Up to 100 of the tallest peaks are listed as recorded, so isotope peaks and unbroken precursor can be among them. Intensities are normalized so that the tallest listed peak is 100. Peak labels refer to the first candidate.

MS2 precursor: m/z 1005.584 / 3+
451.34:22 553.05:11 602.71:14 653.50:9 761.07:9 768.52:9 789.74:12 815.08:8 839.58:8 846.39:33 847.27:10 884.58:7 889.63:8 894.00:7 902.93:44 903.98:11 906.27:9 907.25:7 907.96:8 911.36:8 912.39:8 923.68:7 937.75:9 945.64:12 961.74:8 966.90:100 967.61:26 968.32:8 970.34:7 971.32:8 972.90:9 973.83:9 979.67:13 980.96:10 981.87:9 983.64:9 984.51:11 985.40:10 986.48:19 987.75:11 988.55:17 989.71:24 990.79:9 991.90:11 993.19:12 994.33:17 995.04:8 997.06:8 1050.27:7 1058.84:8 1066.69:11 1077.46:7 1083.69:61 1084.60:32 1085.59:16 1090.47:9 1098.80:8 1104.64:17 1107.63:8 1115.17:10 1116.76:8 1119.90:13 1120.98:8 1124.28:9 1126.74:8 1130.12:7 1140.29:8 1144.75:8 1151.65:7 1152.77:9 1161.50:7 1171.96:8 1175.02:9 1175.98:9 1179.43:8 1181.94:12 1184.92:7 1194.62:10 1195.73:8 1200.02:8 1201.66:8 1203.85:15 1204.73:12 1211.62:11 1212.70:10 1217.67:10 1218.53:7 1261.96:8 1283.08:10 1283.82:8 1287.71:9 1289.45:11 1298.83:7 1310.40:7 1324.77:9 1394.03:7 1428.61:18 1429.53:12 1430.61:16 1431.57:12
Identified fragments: 451.34: y1, 553.05: b5++, 653.50: y3, 761.07: b9++, 768.52: y4, 789.74: b10++, 839.58: y5, 846.39: b11++, 902.93: b12++, 966.90: b13++, 986.48: y6, 988.55: b4-NH3, 1083.69: y7, 1084.60: y7 isotope, 1104.64: b5, 1124.28: b16++, 1181.94: b17++, 1194.62: y8-NH3, 1195.73: y8-NH3 isotope, 1203.85: b6, 1204.73: b6 isotope, 1211.62: y8, 1212.70: y8 isotope, 1283.08: b19++, 1324.77: y9
First choice: [TMTpro]-K[TMTpro]GPNVVGPYGLLQPFADAMK[TMTpro]
Assignment confidence: 99%
Chemical formula: C121[13C]21H227N27[15N]6O35S | Calculated monoisotopic mass: 3013.7245 Da | Share of listed intensity explained: 41% | Cleavages seen: 12 of 19 | Taxon: Homo sapiens | Measured neutral mass: 3013.730 Da | Order not shown by the fragments: K1-V5, G7-Y9, A18-M19

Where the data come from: Species: Homo sapiens. HEK293T cells were subjected to Torin1 treatment or withdrawal of single amino acids, and newly synthesized proteins were labelled with azidohomoalanine, enriched on streptavidin and quantified by TMTpro 16plex. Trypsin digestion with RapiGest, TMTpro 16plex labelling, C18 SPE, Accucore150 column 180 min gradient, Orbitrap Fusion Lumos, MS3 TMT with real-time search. Sample details: strain: HEK293T; material: cultured cells; extract: AHA-labelled newly synthesized proteins, streptavidin enrichment. The peptides come from proteins digested with trypsin. Instrument: Orbitrap Fusion Lumos; fragmentation: CID. Fragment tolerance: 0.5 m/z.